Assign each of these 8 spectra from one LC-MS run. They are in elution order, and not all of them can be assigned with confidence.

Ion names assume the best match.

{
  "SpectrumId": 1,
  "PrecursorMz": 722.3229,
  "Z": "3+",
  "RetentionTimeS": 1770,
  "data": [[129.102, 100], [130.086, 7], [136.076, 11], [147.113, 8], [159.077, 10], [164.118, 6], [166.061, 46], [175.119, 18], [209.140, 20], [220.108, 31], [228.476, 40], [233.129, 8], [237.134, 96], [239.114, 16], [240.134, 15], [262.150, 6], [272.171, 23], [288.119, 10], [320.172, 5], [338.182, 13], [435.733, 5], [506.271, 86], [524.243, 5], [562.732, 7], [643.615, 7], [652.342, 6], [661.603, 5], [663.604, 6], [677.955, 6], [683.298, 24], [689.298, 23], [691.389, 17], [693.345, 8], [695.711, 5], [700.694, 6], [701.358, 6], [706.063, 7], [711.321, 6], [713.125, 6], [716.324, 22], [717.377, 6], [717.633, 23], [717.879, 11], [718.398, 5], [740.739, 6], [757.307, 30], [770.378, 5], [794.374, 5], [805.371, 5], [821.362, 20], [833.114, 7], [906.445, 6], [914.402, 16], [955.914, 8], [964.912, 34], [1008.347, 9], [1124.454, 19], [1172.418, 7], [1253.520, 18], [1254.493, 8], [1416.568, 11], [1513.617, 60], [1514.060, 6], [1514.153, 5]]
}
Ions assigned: none
Plausible peptides: no confident match

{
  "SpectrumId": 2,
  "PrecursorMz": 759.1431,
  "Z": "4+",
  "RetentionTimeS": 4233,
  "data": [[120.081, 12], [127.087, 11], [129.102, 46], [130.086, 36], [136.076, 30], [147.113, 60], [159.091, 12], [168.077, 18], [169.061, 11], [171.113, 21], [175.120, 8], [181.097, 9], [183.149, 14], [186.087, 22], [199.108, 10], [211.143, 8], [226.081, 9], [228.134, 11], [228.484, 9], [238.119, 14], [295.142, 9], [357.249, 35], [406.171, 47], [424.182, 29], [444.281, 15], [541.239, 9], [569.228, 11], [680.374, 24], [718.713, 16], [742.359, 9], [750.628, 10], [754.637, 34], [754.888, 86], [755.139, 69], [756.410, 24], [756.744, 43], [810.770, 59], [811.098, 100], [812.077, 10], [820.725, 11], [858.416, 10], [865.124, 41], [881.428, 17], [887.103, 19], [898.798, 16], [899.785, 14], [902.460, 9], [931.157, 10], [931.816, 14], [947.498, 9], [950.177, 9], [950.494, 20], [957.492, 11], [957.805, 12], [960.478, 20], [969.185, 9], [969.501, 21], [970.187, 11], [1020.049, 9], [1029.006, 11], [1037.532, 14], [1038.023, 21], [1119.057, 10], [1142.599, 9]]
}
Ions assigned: y1+ +K at 147.11; y3+ +PL at 357.25; y4+ +S at 444.28; y18++ at 1020.05; y18+++ at 680.37; y19+++ +D at 718.71; y20+++ +I at 756.41; y21+++ +Y at 810.77; y22+++ +Y at 865.12; y23+++ +T at 898.80; y24+++ +P at 931.16; y25+++ +G at 950.18; y26+++ +G at 969.19; b2+ +QG at 186.09; y1-H2O+ at 129.10; y1-NH3+ at 130.09; b2-H2O+ at 168.08; b2-NH3+ at 169.06; b3-NH3+ at 226.08; b5-NH3+ at 424.18; p-H2O++++ at 754.64; p-NH3++++ at 754.89; PT-CO internal at 171.11; PT-H2O internal at 181.10; PL-CO internal at 183.15; PT internal at 199.11; PL internal at 211.14; immonium Y at 136.08; p-NH3++++ iso1 at 755.14; y20+++ iso1 at 756.74; y21+++ iso1 at 811.10
Plausible peptides:
* QGGPTYYIDTNALRVPRENMEAISPLK (0.90)

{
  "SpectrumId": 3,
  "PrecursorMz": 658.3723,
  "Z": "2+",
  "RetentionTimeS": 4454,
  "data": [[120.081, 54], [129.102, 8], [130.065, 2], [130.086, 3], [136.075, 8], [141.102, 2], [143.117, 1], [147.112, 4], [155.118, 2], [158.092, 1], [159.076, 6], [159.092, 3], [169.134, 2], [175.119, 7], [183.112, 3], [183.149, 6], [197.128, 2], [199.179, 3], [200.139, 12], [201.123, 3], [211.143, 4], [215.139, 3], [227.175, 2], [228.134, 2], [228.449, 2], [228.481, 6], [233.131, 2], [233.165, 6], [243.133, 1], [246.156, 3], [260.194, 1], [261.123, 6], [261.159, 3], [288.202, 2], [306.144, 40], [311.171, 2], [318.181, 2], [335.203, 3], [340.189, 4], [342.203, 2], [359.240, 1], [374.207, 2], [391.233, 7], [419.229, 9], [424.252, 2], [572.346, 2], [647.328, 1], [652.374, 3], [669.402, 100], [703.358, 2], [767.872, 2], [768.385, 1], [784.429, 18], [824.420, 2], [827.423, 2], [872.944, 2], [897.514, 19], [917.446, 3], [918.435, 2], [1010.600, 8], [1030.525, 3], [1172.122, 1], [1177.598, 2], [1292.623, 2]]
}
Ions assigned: none
Plausible peptides: none found

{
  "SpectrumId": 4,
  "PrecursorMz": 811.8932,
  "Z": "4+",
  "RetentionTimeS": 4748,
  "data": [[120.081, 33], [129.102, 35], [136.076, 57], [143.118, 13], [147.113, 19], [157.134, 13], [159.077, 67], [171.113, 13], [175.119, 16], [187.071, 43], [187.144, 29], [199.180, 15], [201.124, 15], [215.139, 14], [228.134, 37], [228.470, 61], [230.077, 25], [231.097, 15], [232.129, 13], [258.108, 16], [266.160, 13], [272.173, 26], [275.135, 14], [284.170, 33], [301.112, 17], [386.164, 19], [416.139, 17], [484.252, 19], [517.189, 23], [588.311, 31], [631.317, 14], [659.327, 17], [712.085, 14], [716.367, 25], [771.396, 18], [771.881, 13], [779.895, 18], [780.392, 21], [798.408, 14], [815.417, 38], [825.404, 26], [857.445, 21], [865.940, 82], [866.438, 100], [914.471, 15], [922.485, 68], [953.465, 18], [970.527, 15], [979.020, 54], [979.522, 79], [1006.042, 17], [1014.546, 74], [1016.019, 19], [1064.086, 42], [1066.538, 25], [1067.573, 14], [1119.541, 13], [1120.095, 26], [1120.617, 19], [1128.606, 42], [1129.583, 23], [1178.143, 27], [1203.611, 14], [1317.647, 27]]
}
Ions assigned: none
Plausible peptides: unassigned

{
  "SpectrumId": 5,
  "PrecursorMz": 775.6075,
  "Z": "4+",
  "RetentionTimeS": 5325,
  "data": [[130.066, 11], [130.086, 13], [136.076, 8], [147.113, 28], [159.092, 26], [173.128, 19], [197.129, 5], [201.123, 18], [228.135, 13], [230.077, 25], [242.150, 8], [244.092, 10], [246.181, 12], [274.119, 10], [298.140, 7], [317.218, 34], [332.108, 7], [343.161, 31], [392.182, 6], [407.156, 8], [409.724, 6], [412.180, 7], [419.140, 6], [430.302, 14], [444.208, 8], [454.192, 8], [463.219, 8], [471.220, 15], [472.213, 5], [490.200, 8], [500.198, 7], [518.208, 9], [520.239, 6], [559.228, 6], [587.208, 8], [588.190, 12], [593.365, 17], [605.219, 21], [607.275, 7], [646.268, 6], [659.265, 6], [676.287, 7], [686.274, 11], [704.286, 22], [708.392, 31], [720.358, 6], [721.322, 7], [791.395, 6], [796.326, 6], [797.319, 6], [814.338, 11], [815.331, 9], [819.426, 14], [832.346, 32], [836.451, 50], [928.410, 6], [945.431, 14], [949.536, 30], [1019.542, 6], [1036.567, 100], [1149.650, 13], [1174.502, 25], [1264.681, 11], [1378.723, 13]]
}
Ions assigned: none
Plausible peptides: no peptide assigned

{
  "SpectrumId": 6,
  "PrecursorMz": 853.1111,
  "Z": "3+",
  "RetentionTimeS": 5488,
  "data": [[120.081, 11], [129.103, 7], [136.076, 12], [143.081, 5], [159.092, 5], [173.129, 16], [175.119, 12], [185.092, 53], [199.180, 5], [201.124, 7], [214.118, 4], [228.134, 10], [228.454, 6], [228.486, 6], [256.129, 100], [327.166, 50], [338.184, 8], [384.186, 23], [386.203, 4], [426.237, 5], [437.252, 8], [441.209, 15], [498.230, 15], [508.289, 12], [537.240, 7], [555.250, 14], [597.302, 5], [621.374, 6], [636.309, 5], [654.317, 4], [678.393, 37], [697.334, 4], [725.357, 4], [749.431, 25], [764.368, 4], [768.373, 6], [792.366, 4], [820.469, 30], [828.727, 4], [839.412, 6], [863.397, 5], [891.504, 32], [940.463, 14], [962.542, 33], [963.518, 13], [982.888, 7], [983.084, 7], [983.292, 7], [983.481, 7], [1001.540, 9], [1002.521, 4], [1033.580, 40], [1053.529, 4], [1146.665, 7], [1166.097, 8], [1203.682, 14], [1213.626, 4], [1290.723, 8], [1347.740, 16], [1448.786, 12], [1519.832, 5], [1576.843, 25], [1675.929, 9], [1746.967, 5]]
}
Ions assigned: none
Plausible peptides: no peptide assigned

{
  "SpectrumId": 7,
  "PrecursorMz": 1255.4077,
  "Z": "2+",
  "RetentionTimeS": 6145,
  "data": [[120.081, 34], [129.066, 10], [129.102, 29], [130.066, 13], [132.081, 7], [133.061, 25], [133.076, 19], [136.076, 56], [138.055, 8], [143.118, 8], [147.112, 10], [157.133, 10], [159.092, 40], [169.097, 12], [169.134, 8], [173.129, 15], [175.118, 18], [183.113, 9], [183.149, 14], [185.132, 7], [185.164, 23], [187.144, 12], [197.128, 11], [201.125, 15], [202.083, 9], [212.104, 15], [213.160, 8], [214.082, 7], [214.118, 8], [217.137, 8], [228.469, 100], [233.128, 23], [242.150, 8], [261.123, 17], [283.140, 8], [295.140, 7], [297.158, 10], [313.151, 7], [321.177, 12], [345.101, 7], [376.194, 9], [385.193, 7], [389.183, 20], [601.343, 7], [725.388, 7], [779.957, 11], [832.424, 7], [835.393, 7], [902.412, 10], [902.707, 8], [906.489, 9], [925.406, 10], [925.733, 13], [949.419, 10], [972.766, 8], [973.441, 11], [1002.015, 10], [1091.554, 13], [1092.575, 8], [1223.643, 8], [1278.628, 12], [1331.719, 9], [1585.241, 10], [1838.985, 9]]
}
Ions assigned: none
Plausible peptides: no reliable match

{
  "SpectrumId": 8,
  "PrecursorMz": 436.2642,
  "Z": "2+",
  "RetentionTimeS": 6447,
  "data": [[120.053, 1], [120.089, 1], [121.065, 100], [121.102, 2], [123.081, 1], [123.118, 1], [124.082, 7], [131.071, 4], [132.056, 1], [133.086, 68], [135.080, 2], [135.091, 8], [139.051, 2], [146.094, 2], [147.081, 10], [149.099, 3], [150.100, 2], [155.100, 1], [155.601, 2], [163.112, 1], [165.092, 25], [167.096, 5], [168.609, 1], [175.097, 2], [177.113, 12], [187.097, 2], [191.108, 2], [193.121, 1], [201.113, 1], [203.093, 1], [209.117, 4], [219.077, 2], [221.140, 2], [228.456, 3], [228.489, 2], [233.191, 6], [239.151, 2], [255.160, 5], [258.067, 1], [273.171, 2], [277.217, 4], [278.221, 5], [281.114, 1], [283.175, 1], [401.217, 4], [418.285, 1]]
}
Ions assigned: none
Plausible peptides: no peptide assigned

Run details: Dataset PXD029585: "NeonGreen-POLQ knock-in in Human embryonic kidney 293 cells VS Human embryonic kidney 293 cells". The origin of the sample is Homo sapiens. Sample details: strain: HEK-293T; material: nuclear extract; extract: mNeonGreen-Trap immunoprecipitation. Digestion protease: trypsin. How were the spectra acquired? On Orbitrap Exploris 480, using HCD.